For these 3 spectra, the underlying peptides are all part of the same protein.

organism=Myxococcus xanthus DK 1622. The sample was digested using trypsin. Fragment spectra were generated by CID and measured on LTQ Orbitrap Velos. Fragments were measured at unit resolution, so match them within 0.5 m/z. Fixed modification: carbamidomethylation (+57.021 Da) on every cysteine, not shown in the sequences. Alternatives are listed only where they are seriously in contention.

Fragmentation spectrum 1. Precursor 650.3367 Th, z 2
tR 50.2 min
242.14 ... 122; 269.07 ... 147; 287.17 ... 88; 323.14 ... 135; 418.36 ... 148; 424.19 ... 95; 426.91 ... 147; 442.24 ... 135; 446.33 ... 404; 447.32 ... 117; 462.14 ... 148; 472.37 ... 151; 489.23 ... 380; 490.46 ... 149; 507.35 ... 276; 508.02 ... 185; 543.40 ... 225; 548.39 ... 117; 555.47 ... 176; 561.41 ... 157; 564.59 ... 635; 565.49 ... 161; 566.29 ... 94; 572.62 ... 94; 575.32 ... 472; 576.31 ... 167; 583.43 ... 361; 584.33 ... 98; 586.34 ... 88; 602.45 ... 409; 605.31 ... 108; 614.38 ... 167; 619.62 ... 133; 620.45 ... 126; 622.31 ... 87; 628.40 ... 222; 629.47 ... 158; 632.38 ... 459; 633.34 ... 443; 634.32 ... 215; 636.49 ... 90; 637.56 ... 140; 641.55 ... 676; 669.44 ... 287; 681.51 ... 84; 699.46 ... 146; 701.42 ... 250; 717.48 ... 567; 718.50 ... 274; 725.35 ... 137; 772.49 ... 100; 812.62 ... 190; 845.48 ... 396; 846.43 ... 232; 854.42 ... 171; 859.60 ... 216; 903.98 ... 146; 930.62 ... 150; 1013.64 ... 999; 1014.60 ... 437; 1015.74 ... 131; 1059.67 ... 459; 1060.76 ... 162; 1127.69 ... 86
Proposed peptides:
* ATNPAQAAEGTIR	0.99
Fragment assignments:
446.33: y4+
575.32: y5+
717.48: y7+
845.48: y8+
1013.64: y10+
507.35: y10++
1127.69: y11+
564.59: y11++
287.17: b3+
583.43: b6+
725.35: b8+
854.42: b9+
628.40: y6-H2O+
699.46: y7-H2O+
641.55: p-H2O++
447.32: y4+ iso1
576.31: y5+ iso1
584.33: b6+ iso1
718.50: y7+ iso1
846.43: y8+ iso1
1014.60: y10+ iso1

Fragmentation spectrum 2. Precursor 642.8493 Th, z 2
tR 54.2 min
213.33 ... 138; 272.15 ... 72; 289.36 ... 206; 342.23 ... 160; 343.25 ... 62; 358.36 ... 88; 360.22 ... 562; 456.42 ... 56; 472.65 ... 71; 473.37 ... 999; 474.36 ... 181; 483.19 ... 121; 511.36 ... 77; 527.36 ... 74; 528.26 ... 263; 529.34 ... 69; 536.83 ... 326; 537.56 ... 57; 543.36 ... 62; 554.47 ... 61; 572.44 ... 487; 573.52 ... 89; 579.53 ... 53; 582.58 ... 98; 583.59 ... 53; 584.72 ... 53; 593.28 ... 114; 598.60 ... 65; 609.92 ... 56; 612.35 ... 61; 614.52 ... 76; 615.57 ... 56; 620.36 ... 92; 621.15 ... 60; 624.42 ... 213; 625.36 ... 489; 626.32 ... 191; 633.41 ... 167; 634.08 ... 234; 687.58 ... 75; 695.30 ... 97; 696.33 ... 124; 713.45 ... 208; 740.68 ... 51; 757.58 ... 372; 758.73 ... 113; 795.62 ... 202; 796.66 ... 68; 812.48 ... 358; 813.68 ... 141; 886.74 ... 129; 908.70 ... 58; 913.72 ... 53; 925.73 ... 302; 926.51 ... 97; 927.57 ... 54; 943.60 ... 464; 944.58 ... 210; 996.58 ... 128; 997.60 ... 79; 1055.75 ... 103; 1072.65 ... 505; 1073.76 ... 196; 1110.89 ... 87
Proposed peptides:
* VLEGENAVLANR	0.99
Fragment assignments:
289.36: y2+
360.22: y3+
473.37: y4+
572.44: y5+
757.58: y7+
886.74: y8+
943.60: y9+
1072.65: y10+
536.83: y10++
213.33: b2+
342.23: b3+
528.26: b5+
713.45: b7+
812.48: b8+
925.73: b9+
996.58: b10+
1110.89: b11+
272.15: y2-NH3+
456.42: y4-NH3+
554.47: y5-H2O+
624.42: b6-H2O+
625.36: b6-NH3+
695.30: b7-H2O+
696.33: b7-NH3+
795.62: b8-NH3+
908.70: b9-NH3+
634.08: p-H2O++
474.36: y4+ iso1
529.34: b5+ iso1
573.52: y5+ iso1
626.32: b6-NH3+ iso1
758.73: y7+ iso1
796.66: b8-NH3+ iso1
813.68: b8+ iso1
944.58: y9+ iso1
997.60: b10+ iso1
1073.76: y10+ iso1

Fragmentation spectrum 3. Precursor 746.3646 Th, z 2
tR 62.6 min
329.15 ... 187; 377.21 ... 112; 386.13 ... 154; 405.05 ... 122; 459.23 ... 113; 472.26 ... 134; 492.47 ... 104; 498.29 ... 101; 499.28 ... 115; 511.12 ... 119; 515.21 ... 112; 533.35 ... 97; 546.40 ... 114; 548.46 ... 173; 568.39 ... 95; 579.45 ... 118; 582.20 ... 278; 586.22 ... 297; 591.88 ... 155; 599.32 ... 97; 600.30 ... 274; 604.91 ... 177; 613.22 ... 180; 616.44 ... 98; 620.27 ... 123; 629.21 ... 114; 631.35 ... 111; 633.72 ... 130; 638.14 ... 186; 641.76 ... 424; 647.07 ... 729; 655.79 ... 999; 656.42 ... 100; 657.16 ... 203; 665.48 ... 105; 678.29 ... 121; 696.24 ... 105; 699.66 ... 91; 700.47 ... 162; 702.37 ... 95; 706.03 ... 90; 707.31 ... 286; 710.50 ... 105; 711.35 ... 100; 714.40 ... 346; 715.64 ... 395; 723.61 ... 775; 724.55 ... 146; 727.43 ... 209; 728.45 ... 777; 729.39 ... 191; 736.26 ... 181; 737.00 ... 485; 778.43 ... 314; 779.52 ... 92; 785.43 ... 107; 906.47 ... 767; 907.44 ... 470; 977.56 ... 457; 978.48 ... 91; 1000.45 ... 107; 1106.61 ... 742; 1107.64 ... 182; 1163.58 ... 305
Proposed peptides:
* LQHLSQAQAEGFY	0.99
Fragment assignments:
329.15: y2+
386.13: y3+
515.21: y4+
586.22: y5+
714.40: y6+
785.43: y7+
1000.45: y9+
579.45: b5+
707.31: b6+
778.43: b7+
906.47: b8+
977.56: b9+
1106.61: b10+
1163.58: b11+
655.79: b12++
737.00: p-H2O++
779.52: b7+ iso1
907.44: b8+ iso1
978.48: b9+ iso1
1107.64: b10+ iso1

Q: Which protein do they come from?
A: Nucleoside diphosphate kinase (ndk, Q1D6I7).

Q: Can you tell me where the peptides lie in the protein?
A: LQHLSQAQAEGFY (39-51), VLEGENAVLANR (76-87), ATNPAQAAEGTIR (92-104).

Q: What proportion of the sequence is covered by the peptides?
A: Residues covered: 38; residues in the protein: 145; coverage: 26%.